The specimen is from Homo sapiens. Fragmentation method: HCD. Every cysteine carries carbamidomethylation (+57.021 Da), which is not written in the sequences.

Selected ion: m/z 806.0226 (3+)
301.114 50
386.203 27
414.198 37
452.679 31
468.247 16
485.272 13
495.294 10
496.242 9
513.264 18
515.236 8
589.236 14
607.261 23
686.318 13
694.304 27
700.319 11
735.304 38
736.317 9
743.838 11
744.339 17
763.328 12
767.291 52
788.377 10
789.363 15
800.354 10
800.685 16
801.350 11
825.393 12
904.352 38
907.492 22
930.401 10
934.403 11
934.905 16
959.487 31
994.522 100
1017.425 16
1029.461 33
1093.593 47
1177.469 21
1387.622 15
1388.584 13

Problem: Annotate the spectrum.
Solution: 452.679 [y8^2+], 515.236 [b8^2+], 589.236 [y10^2+], 607.261 [y6], 686.318 [b5], 694.304 [y12^2+], 700.319 [b11^2+], 743.838 [y13^2+], 744.339 [y13^2+ isotope], 763.328 [y19^3+], 767.291 [y7], 800.354 [p-NH3^3+], 800.685 [p-NH3^3+ isotope], 801.350 [y14^2+], 825.393 [b13^2+], 904.352 [y8], 930.401 [b7], 934.403 [y16^2+], 934.905 [y16^2+ isotope], 1017.425 [y9], 1029.461 [b8], 1177.469 [y10]

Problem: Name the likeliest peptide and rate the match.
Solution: KYQEHEDVPICIHCSAGCGR [0.99]